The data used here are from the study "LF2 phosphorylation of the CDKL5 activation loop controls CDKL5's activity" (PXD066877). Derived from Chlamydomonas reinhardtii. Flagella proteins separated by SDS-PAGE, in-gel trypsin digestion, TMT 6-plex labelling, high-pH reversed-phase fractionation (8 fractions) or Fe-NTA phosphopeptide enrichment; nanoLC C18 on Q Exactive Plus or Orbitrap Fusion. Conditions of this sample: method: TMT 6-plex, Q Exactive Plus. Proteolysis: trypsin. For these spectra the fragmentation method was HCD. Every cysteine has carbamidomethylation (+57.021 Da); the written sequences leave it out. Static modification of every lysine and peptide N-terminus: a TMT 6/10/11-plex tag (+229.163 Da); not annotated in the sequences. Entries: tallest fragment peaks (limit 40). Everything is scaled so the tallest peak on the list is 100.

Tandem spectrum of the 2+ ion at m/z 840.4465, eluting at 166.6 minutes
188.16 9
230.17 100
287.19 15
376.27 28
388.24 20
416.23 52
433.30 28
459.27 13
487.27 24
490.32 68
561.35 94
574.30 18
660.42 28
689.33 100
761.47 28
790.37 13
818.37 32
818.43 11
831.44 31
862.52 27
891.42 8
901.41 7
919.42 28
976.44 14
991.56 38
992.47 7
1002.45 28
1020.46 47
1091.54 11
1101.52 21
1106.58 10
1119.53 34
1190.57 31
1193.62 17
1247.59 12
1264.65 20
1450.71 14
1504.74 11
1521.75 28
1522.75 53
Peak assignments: 230.17 is intact tag, 287.19 is b1, 376.27 is y1, 388.24 is a2, 416.23 is b2, 433.30 is y2, 459.27 is a3, 487.27 is b3, 490.32 is y3, 561.35 is y4, 574.30 is b4, 660.42 is y5, 689.33 is b5, 761.47 is y6, 790.37 is a6, 818.37 is b6, 831.44 is p-18^2+, 862.52 is y7, 891.42 is a7, 901.41 is b7-18, 919.42 is b7, 991.56 is y8, 992.47 is a8, 1002.45 is b8-18, 1020.46 is b8, 1091.54 is a9, 1101.52 is b9-18, 1106.58 is y9, 1119.53 is b9, 1190.57 is b10, 1193.62 is y10, 1247.59 is b11, 1264.65 is y11
Proposed peptides:
1. GEASDETTVAGGK, probability 99%
Mods: only the fixed ones
Molecular formula: C64[13C]8H120N16[15N]2O27
Error: +0.3 ppm
Explained intensity: 88%
Protein: Uncharacterized protein (CHLRE_13g573500v5, A8HSW0)
Organism: Chlamydomonas reinhardtii
Neutral mass: 1678.878 Da
Residues the ladder does not order: none